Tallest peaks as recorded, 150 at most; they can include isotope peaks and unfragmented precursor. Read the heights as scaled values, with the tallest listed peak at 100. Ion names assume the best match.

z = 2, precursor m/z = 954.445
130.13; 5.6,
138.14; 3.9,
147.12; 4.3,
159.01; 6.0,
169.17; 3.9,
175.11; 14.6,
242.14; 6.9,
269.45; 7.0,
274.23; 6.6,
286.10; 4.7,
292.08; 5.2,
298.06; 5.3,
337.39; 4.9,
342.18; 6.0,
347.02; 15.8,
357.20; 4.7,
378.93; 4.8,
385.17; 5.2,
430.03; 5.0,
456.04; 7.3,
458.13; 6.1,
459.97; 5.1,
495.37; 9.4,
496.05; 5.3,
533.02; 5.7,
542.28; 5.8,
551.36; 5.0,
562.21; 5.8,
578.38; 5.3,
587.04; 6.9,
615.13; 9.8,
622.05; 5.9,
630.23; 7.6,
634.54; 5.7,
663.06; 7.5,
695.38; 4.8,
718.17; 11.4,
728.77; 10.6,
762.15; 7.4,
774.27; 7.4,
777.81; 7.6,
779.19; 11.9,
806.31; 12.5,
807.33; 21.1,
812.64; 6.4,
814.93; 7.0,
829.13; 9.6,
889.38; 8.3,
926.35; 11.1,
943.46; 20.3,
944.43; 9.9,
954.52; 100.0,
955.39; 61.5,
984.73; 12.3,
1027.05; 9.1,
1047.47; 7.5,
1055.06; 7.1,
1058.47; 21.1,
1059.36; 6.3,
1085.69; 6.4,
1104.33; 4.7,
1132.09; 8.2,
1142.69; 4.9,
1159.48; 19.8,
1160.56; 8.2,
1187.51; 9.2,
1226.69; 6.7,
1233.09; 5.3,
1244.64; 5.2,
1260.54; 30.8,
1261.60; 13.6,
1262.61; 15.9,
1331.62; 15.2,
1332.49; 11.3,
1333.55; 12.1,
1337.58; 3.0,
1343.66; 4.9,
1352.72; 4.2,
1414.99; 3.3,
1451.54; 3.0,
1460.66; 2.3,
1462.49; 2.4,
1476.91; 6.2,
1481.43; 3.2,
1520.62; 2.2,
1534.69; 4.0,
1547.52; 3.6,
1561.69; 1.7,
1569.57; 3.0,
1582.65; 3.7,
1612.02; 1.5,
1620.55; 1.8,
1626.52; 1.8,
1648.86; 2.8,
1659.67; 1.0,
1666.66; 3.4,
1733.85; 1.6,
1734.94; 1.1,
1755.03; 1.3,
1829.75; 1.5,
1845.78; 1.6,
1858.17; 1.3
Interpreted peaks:
m/z 175.11: y1 +R
m/z 458.13: y4 +GLI
m/z 943.46: y8
m/z 1058.47: y9 +D
m/z 1159.48: y10 +T
m/z 1260.54: y11 +T
m/z 1331.62: y12 +A
m/z 1460.66: y13 +E
m/z 1561.69: y14 +T
m/z 347.02: b4
m/z 1620.55: b16
m/z 1659.67: y15-NH3
m/z 430.03: b5-H2O
m/z 630.23: b7-H2O
m/z 147.12: a2
m/z 944.43: y8 isotope
m/z 1059.36: y9 isotope
m/z 1160.56: y10 isotope
m/z 1261.60: y11 isotope
m/z 1332.49: y12 isotope
Rank 1: SSGDTEATTDNLEEGLIR
Certainty: confident, 99%
Explained intensity: 25%; Bonds covered: 10 of 17; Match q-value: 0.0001; Neutral mass: 1906.875 Da; Stretches of unproven order: S1-D4, N11-E14, G15-L16

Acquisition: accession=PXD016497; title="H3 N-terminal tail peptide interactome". Organism(s): Xenopus laevis. Recorded for this sample: material: egg extract; extract: biotinylated H3.3 N-terminal tail peptide pull-down, streptavidin beads. Enzymatic digestion was performed using trypsin. Fragment spectra were generated by HCD and measured on Orbitrap Fusion. MS2 resolution: low (0.5 m/z tolerance).